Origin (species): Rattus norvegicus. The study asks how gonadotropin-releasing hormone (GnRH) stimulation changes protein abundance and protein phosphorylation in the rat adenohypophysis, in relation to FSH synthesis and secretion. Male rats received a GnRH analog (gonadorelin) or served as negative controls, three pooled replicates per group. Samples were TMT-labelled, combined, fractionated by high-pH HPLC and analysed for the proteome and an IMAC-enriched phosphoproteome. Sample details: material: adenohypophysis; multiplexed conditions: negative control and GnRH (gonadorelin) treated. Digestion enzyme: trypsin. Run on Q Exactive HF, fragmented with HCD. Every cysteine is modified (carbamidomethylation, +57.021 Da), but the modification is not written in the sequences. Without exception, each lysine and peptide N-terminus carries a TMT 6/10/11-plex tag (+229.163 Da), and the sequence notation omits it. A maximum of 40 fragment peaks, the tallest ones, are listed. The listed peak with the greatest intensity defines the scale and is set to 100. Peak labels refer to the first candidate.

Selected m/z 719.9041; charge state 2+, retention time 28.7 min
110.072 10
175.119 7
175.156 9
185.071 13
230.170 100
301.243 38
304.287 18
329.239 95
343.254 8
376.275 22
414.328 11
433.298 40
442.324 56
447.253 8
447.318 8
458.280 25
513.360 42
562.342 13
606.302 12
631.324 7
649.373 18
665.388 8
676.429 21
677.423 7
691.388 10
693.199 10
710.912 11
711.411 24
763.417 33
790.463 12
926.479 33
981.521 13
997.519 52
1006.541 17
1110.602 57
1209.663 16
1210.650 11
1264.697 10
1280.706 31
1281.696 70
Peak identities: 376.275 -> y1 +K | 665.388 -> y4 +SMA | 981.521 -> y8 | 343.254 -> b1 +L | 458.280 -> b2 +D | 230.170 -> whole tag
Sequences that fit:
1. LDSASASMAK (0.90)
Mods: only the fixed ones
Precursor mass error: +2.3 ppm
Bonds covered: 4 of 9
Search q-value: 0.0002
Protein match: Long-chain specific acyl-CoA dehydrogenase, mitochondrial (Acadl, P15650)
Precursor neutral mass: 1437.794 Da
Stretches of unproven order: S3-A6, S7-A9
Probable second peptide in the scan: VIAYNSEGK [z=2] - 433.298 -> y2 | 442.324 -> b2 | 513.360 -> b3 | 562.342 -> y3 | 649.373 -> y4 | 763.417 -> y5 | 790.463 -> b5 | 926.479 -> y6 | 997.519 -> y7 | 1006.541 -> b7 | 1110.602 -> y8